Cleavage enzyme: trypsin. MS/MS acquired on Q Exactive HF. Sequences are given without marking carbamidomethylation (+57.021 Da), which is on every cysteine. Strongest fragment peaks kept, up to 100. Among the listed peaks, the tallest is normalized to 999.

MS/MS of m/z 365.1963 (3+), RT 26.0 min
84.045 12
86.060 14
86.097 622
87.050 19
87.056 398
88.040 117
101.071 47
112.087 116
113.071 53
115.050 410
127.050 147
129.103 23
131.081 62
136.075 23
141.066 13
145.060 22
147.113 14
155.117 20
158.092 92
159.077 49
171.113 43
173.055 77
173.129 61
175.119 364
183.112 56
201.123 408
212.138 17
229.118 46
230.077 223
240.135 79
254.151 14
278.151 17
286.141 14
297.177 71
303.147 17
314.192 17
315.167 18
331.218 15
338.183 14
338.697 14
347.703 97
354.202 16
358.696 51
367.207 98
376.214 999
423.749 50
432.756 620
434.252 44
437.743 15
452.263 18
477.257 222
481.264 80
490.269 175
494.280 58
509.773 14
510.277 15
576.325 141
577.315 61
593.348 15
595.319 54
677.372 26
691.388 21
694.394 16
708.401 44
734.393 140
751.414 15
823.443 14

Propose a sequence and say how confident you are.
GGDLGTVYRR
Confidence in the match: 0.99

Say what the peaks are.
86.097 (immonium L/I); 87.056 (a2); 88.040 (immonium D); 112.087 (immonium R-NH3); 115.050 (b2); 131.081 (int. GT-CO); 136.075 (immonium Y); 141.066 (int. GT-H2O); 145.060 (int. GD-CO); 158.092 (y1-NH3); 159.077 (int. GT); 171.113 (int. LG); 173.055 (int. GD); 173.129 (int. TV-CO); 175.119 (y1); 183.112 (int. TV-H2O); 201.123 (int. TV); 229.118 (int. DL); 230.077 (b3); 286.141 (int. GDL); 297.177 (y4²⁺); 314.192 (y2-NH3); 331.218 (y2); 338.697 (y5-H2O²⁺); 347.703 (y5²⁺); 367.207 (y6-H2O²⁺); 376.214 (y6²⁺); 423.749 (y7-H2O²⁺); 432.756 (y7²⁺); 477.257 (y3-NH3); 481.264 (y8-H2O²⁺); 490.269 (y8²⁺); 494.280 (y3); 509.773 (y9-H2O²⁺); 510.277 (y9-H2O²⁺ 13C); 576.325 (y4-NH3); 593.348 (y4); 677.372 (y5-NH3); 694.394 (y5); 734.393 (y6-NH3); 751.414 (y6)

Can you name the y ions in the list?
y1, y2, y3, y4, y5, y6, y7 and y8.